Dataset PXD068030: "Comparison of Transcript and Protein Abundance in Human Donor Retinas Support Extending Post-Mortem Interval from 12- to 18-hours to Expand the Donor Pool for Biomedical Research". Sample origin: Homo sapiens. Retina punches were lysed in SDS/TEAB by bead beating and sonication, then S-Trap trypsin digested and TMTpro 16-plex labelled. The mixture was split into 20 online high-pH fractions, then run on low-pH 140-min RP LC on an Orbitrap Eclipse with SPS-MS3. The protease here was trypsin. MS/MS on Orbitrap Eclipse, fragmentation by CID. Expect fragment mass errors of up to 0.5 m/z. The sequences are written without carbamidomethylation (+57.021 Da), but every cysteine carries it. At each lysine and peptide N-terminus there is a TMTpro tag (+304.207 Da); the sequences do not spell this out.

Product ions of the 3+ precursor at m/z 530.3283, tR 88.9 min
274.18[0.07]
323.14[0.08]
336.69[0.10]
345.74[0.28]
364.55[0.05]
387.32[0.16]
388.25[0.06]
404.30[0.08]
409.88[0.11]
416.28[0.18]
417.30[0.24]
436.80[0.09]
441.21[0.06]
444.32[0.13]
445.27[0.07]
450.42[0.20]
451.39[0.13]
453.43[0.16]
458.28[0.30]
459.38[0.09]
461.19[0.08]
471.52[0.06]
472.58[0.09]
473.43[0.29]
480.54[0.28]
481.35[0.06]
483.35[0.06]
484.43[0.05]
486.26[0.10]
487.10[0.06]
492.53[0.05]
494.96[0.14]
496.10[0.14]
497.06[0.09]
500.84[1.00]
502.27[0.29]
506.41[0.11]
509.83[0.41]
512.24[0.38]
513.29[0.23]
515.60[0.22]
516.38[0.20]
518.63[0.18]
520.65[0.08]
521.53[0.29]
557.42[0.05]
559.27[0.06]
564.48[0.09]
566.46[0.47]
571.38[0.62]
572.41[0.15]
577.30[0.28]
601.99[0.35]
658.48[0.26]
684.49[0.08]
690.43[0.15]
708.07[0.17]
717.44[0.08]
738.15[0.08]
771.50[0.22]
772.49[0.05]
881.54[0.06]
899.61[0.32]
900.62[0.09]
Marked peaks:
mz,ion
274.18,y2
387.32,y3
458.28,y4
571.38,y5
684.49,y6
771.50,y7
899.61,y8
450.42,y8^2
577.30,b3
690.43,b4
453.43,b6^2
509.83,b7^2
566.46,b8^2
601.99,b9^2
658.48,b10^2
708.07,b11^2
881.54,y8-H2O
559.27,b3-H2O
444.32,b6-H2O^2
500.84,b7-H2O^2
388.25,y3 13C
459.38,y4 13C
572.41,y5 13C
772.49,y7 13C
900.62,y8 13C
Potential peptides: {"GNTLQSILAIVR": "99%"}
PTMs: only the fixed ones
Formula: C64[13C]7H126N18[15N]2O20
Monoisotopic mass: 1587.9633 Da
Explained intensity: 53%
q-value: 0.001
From protein: Guanine nucleotide-binding protein G(t) subunit alpha-1 (GNAT1, P11488)
Location: 71-82
Taxon: Homo sapiens
Precursor neutral mass: 1587.963 Da
Specificity: one end was not made by the enzyme
Stretches of unproven order: G1-T3